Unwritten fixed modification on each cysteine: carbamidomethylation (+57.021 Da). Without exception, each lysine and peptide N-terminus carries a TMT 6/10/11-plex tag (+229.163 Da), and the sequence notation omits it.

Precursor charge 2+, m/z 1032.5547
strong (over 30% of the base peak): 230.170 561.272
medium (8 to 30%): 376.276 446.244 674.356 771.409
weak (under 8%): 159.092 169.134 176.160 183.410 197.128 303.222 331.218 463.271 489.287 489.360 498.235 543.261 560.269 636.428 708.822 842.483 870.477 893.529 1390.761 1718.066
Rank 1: TDDIPVWDQEFLK (confident)
Formula: C90[13C]8H148N18[15N]2O28 | Theoretical neutral mass: 2063.0981 Da | Cleavages seen: 10 of 12 | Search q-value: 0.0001 | From protein: S-phase kinase-associated protein 1 (Skp1, Q9WTX5) | Neutral mass: 2063.095 Da
Fragment assignments: 159.092 is Imm-W; 169.134 is int(PV-CO); 197.128 is int(PV); 230.170 is intact tag; 303.222 is a_1; 331.218 is b_1; 376.276 is y_1; 446.244 is b_2; 489.360 is y_2; 498.235 is int(PVWD); 543.261 is b_3-H2O; 561.272 is b_3; 636.428 is y_3; 674.356 is b_4; 771.409 is b_5; 842.483 is a_6; 870.477 is b_6; 893.529 is y_5; 1390.761 is y_9

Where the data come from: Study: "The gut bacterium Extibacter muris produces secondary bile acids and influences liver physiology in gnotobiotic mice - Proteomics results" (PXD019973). The biological source of the sample is Mus musculus. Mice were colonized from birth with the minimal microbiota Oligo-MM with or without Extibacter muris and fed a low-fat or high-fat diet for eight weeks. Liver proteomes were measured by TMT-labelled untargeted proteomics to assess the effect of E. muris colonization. Recorded for this sample: material: liver. Proteolysis was carried out with trypsin. Mass spectrometer used: Q Exactive HF.